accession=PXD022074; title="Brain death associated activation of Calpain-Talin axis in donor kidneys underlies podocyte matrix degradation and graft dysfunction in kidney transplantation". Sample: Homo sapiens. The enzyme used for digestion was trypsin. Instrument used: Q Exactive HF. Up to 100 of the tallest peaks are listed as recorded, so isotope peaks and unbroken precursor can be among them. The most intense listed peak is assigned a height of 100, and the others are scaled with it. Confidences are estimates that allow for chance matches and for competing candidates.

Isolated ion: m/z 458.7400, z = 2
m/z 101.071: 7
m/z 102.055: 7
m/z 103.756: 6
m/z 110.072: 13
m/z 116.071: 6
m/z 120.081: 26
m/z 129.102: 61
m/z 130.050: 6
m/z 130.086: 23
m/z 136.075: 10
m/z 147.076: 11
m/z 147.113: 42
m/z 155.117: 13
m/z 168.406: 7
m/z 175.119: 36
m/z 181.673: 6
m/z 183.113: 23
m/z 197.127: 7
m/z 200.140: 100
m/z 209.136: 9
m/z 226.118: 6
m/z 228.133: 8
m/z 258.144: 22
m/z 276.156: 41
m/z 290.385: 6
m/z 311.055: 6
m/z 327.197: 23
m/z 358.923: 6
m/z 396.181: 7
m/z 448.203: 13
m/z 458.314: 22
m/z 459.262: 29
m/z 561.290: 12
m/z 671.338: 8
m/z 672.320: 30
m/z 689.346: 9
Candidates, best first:
1. NIQLGDEK | 0.99
Modifications: none | Matched intensity: 58% | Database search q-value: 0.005 | Protein: Myotubularin-related protein 10 (MTMR10, Q9NXD2) | Organism: Homo sapiens | Order not shown by the fragments: N1-I2, G5-D6
Matched peaks:
y(1): 147.113
y(2): 276.156
y(4): 448.203
y(5): 561.290
y(6): 689.346
b(2): 228.133
y(1)-H2O: 129.102
y(1)-NH3: 130.086
y(2)-H2O: 258.144
y(6)-H2O: 671.338
y(6)-NH3: 672.320
a(2): 200.140
imm Q: 101.071
imm E: 102.055